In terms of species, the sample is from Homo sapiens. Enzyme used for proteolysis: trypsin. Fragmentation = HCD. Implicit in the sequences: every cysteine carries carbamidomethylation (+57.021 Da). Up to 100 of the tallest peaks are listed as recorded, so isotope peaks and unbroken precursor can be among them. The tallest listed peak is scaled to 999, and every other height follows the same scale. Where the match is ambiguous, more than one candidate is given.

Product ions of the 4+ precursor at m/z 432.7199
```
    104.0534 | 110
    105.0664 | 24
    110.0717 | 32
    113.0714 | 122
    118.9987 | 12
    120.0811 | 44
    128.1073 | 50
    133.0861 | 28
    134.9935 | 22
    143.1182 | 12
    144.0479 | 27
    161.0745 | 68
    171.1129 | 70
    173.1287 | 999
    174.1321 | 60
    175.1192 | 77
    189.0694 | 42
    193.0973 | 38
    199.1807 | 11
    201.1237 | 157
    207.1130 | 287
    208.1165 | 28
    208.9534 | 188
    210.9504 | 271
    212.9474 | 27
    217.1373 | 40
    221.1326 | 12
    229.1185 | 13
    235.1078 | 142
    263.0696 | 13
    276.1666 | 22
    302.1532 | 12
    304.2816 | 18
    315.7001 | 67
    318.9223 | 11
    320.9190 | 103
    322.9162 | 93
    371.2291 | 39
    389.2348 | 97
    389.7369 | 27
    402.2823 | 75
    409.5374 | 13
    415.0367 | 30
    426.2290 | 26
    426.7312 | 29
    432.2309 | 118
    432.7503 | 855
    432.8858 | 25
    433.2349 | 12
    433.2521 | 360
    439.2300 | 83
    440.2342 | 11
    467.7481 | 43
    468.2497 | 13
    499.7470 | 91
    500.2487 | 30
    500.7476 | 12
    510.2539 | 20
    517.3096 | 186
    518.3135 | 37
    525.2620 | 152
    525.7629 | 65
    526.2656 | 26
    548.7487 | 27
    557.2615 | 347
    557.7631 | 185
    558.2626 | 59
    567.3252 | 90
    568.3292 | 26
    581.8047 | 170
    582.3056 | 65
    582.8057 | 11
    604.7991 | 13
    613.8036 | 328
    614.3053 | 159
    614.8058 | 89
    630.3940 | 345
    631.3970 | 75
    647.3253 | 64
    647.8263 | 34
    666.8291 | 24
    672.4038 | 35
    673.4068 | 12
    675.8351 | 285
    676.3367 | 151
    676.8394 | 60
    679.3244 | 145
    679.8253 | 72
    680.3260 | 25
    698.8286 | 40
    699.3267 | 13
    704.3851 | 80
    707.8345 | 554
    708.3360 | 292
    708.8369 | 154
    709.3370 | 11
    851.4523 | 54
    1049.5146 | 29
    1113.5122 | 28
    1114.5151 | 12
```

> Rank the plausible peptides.
SIIGMIDM(ox)FHKYTR
Reliability: almost certain
Could also be: none in contention

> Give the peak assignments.
104.0534 imm M | 110.0717 imm H | 120.0811 imm F | 143.1182 int IG-CO | 161.0745 int GM-CO | 171.1129 int IG | 173.1287 a2 | 174.1321 a2 iso1 | 175.1192 y1 | 189.0694 int GM | 201.1237 b2 | 229.1185 int ID | 263.0696 int DM(ox) | 276.1666 y2 | 302.1532 int IGM | 371.2291 b4 | 409.5374 y9+++ | 426.2290 y6++ | 426.7312 y6++ iso1 | 439.2300 y3 | 440.2342 y3 iso1 | 467.7481 y7-CH4SO++ | 468.2497 y7-CH4SO++ iso1 | 499.7470 y7++ | 500.2487 y7++ iso1 | 500.7476 y7++ iso2 | 525.2620 y8-CH4SO++ | 525.7629 y8-CH4SO++ iso1 | 526.2656 y8-CH4SO++ iso2 | 548.7487 y8-NH3++ | 557.2615 y8++ | 557.7631 y8++ iso1 | 558.2626 y8++ iso2 | 567.3252 y4 | 568.3292 y4 iso1 | 581.8047 y9-CH4SO++ | 582.3056 y9-CH4SO++ iso1 | 582.8057 y9-CH4SO++ iso2 | 604.7991 y9-H2O++ | 613.8036 y9++ | 614.3053 y9++ iso1 | 614.8058 y9++ iso2 | 647.3253 y10-CH4SO++ | 647.8263 y10-CH4SO++ iso1 | 675.8351 y11-CH4SO++ | 676.3367 y11-CH4SO++ iso1 | 676.8394 y11-CH4SO++ iso2 | 679.3244 y10++ | 679.8253 y10++ iso1 | 680.3260 y10++ iso2 | 698.8286 y11-H2O++ | 699.3267 y11-H2O++ iso1 | 704.3851 y5 | 707.8345 y11++ | 708.3360 y11++ iso1 | 708.8369 y11++ iso2 | 709.3370 y11++ iso3 | 851.4523 y6 | 1049.5146 y8-CH4SO | 1113.5122 y8 | 1114.5151 y8 iso1

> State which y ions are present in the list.
y1, y2, y3, y4, y5, y6, y7, y8, y9, y10 and y11.

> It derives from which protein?
Protein S100-A7 (S100A7, P31151), residues 9 to 22.

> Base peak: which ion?
The annotation at m/z 173.1287 is a2, which stands for the first 2 residues (SI), charge 1+, minus CO.

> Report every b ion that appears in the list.
b2 and b4.